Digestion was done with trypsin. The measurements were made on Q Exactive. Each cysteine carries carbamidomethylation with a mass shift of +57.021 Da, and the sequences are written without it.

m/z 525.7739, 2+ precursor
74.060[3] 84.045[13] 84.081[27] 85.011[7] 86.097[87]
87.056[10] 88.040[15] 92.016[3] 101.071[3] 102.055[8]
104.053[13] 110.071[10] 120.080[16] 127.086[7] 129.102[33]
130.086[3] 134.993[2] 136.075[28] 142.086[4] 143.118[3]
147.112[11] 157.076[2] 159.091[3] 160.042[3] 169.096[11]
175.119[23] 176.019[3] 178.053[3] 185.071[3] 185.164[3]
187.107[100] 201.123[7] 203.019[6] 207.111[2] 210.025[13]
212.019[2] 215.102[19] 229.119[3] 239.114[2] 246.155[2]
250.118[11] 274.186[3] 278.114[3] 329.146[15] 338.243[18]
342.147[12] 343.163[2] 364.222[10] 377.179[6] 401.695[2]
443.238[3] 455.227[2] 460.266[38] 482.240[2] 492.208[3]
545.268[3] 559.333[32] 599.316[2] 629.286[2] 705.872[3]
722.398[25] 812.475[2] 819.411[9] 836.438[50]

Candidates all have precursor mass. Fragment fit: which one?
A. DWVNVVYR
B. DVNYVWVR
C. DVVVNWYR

Option: B; peptide: DVNYVWVR. b and y ions with a match: 1 for A, 9 for B and 3 for C.

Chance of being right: 99%
What each peak is:
m/z 187.107: a2
m/z 836.438: y6
m/z 460.266: y3
m/z 559.333: y4
m/z 136.075: imm Y
m/z 722.398: y5
m/z 175.119: y1
m/z 215.102: b2
m/z 88.040: a1
m/z 329.146: b3
m/z 250.118: int(NY-CO)
m/z 87.056: imm N
m/z 819.411: y6-NH3
m/z 377.179: int(VNY)
m/z 159.091: imm W
m/z 443.238: y3-NH3
m/z 274.186: y2
m/z 278.114: int(NY)
m/z 492.208: b4